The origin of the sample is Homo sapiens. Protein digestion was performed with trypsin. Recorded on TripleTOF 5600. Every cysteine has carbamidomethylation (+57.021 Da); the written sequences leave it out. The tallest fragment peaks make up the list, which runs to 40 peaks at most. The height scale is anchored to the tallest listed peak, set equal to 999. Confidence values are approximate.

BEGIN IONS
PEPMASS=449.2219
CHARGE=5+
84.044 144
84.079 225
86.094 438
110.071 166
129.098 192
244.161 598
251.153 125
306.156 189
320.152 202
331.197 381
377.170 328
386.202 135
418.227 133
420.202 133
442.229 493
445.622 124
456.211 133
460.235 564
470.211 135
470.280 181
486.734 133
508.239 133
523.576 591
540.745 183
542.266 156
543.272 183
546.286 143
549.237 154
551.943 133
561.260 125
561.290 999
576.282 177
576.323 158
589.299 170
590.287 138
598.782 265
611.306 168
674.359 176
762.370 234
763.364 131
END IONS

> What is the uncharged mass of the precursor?
Taking the proton mass 1.00728 off the m/z and then multiplying by 5 gives 2241.073 Da.

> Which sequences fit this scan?
RGGSGSHNWGTVKDELTESPK
P(correct): 0.99
Alternatives: none

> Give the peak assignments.
561.290 = y5 | 244.161 = y2 | 523.576 = b15³⁺ | 460.235 = y4 | 442.229 = b13³⁺ | 86.094 = imm. L/I | 331.197 = y3 | 377.170 = b8²⁺ | 598.782 = b12²⁺ | 84.079 = imm. K-NH3 | 320.152 = b7²⁺ | 543.272 = y5-H2O | 674.359 = y6 | 110.071 = imm. H | 549.237 = b11²⁺ | 84.044 = imm. E-H2O | 470.211 = b9²⁺ | 445.622 = p-H2O⁵⁺

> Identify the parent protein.
SERPINE1 mRNA-binding protein 1 (SERBP1, Q8NC51), residues 216 to 236.

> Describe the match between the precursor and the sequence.
Theoretical m/z = 449.2228, thus error = -1.9 ppm.

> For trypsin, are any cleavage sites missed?
2, after R1 and K13.